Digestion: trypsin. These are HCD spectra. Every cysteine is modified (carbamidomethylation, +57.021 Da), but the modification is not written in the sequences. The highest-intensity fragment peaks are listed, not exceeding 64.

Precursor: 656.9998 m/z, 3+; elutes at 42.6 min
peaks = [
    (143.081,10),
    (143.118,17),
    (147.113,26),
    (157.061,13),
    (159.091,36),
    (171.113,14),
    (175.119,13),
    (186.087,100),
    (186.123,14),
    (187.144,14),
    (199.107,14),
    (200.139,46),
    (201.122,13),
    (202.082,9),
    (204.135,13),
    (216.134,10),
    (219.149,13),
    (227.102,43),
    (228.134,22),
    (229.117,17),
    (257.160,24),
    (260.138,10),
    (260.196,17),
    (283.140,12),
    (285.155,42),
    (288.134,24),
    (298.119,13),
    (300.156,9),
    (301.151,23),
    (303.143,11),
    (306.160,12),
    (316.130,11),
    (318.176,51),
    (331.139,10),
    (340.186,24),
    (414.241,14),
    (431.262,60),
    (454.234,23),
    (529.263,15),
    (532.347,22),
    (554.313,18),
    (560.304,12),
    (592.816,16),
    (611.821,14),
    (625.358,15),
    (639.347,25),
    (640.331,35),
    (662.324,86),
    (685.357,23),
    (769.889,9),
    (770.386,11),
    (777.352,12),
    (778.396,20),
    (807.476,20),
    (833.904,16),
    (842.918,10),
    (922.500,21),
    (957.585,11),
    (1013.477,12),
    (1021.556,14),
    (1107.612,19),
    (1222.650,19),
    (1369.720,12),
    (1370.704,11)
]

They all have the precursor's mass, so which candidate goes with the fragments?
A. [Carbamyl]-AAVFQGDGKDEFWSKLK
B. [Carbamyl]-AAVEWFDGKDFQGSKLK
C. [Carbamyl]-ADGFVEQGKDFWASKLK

B
The b and y ion matches total 5 for A, 15 for B and 2 for C.

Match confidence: very strong
Peak identities: y1 (147.113); immonium W (159.091); b2 (186.087); a3 (257.160); y2 (260.196); b3 (285.155); AVE internal (300.156); DGK internal (301.151); y5 (532.347); y10^2 (554.313); y11^2 (611.821); y12^2 (685.357); y13-NH3^2 (769.889); y13-NH3^2 iso1 (770.386); y13^2 (778.396); y7 (807.476); y14-H2O^2 (833.904); y14^2 (842.918); y8 (922.500); y10 (1107.612); y11 (1222.650); y12 (1369.720)